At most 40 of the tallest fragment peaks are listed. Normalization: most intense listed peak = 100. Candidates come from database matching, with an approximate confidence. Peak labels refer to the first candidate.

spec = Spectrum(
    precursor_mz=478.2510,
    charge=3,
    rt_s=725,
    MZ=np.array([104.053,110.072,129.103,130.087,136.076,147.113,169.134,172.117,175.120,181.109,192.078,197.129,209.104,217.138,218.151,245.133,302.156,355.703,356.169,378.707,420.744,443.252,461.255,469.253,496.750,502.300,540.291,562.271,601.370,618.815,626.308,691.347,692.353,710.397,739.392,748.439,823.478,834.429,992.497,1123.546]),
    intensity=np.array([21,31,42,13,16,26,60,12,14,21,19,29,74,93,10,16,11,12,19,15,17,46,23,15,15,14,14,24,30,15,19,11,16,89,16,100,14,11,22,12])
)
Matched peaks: 147.113 y1+, 834.429 y8+, 992.497 y10+, 496.750 y10++, 1123.546 y11+, 562.271 y11++, 618.815 y12++, 197.129 b2+, 129.103 y1-H2O+, 130.087 y1-NH3+, 169.134 a2+, 302.156 internal-IMG, 104.053 imm. M, 110.072 imm. H
ID: PVIMGTAGHIDHGK, good
Modifications: none
Elemental formula: C62H101N19O18S
Precursor error: +1.3 ppm
Share of listed intensity explained: 31%
Cleavages seen: 5 of 13
Species: Nitratidesulfovibrio vulgaris
Further peaks fit a co-eluting peptide: AHFVGNLAK, charge 2, m/z 478.77; its peaks: 209.104 b2+, 218.151 y2+, 502.300 y5+, 601.370 y6+, 626.308 b6+, 739.392 b7+, 748.439 y7+

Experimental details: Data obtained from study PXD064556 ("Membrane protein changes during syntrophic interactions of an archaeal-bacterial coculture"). Species in the dataset: Nitratidesulfovibrio vulgaris str. Hildenborough and Methanococcus maripaludis S2. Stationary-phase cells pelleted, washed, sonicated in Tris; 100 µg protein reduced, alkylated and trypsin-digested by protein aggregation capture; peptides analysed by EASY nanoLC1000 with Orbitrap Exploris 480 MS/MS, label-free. Conditions of this sample: material: whole cells; medium: CCMA medium, anaerobic, 37 °C; time: stationary phase. The proteins underwent trypsin digestion. The spectra come from Orbitrap Exploris 480, and fragmentation was by HCD.